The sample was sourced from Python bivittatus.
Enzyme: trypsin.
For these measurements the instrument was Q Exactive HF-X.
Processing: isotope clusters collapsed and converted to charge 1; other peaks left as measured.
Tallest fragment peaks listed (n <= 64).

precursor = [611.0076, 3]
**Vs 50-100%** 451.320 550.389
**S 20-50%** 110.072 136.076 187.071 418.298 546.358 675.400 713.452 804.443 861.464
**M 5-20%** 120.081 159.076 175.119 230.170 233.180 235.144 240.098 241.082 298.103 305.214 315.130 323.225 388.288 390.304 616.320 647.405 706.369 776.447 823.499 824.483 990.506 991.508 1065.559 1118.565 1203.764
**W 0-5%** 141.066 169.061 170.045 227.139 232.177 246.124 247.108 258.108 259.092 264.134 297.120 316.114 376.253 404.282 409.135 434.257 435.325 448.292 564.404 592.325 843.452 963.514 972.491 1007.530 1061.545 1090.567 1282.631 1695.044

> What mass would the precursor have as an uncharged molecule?
A neutral mass of 1830.001 Da follows from (m/z − 1.00728) × 3.

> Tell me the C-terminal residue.
K, that is, lysine.

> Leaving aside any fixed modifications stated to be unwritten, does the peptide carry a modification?
Yes, it is modified: a TMTpro tag on the N-terminus and a TMTpro tag on K10.

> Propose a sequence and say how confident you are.
[+304.2071]-LQEEGEQYVK[+304.2071] (99%)

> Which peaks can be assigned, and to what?
- y1, 451.320
- y2, 550.389
- b3, 675.400
- b2, 546.358
- b4, 804.443
- Imm-Y, 136.076
- b1, 418.298
- b5, 861.464
- y3, 713.452
- int(EG), 187.071
- b7, 1118.565
- intact tag, 305.214
- b6, 990.506
- int(QE-H2O), 240.098
- int(EE-H2O), 241.082
- int(EEG-H2O), 298.103
- a1, 390.304
- int(EG-CO), 159.076
- y4-H2O, 823.499
- a4, 776.447
- y4-NH3, 824.483
- a3, 647.405
- int(GEQ), 315.130
- int(QE), 258.108
- int(EE), 259.092
- int(EEG), 316.114
- int(GEQ-H2O), 297.120
- b5-H2O, 843.452
- int(EG-H2O), 169.061
- b6-H2O, 972.491
- a7, 1090.567

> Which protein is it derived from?
Sterol carrier protein 2 (SCP2, A0A9F2WCJ2), residues 438 to 447.

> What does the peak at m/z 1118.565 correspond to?
The ion b7 gives the peak at m/z 1118.565; it corresponds to the first 7 residues (LQEEGEQ), charge 1+.

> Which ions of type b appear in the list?
b1, b2, b3, b4, b5, b6 and b7.